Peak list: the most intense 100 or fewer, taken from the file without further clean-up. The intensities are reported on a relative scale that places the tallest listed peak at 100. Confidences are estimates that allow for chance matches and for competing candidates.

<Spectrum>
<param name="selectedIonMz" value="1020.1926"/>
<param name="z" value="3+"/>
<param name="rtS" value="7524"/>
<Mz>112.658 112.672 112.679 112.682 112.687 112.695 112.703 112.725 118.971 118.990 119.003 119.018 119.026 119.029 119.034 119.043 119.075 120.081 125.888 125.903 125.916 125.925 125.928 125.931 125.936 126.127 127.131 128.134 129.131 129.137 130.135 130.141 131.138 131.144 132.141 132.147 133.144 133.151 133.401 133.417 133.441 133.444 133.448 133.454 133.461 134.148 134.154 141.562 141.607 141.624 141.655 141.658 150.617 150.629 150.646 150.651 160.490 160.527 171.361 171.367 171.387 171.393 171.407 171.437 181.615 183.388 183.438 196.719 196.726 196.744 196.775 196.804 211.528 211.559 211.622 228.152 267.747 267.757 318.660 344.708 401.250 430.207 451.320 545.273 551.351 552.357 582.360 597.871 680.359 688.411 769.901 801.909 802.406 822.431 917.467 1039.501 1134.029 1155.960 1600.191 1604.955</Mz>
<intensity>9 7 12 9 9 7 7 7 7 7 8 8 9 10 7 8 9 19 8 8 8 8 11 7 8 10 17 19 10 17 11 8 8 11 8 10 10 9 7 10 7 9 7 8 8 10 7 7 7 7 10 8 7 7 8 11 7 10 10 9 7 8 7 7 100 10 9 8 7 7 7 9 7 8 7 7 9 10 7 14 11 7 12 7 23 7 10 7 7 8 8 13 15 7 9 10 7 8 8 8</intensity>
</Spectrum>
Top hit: (+304.21)-FVHLLDQSDQDFQEELDLMK(+304.21)
Estimated confidence: good
Competing matches: none in contention
Modified residues: a TMTpro tag on the N-terminus and a TMTpro tag on K20
Chemical formula: C124[13C]14H214N28[15N]4O43S
Theoretical neutral mass: 3057.5614 Da
Bond coverage: 7 of 19
Residues the ladder does not order: F1-V2, L5-D9, Q10-D11, F12-L18
Peak identities:
* 451.32 = y1
* 582.36 = y2
* 551.35 = b2
* 688.41 = b3
* 344.71 = b3²⁺
* 401.25 = b4²⁺
* 680.36 = b9²⁺
* 801.91 = b11²⁺
* 120.08 = Imm-F
* 126.13 = reporter
* 127.13 = reporter
* 128.13 = reporter
* 129.13 = reporter
* 129.14 = reporter
* 130.14 = reporter
* 130.14 = reporter
* 131.14 = reporter
* 131.14 = reporter
* 132.14 = reporter
* 132.15 = reporter
* 133.14 = reporter
* 133.15 = reporter
* 134.15 = reporter
* 134.15 = reporter
* 552.36 = b2 isotope
* 802.41 = b11²⁺ isotope

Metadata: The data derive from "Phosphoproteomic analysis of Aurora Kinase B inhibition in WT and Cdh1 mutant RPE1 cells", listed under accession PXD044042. Source species: Homo sapiens. Enzyme: trypsin. Instrument: Orbitrap Eclipse, HCD.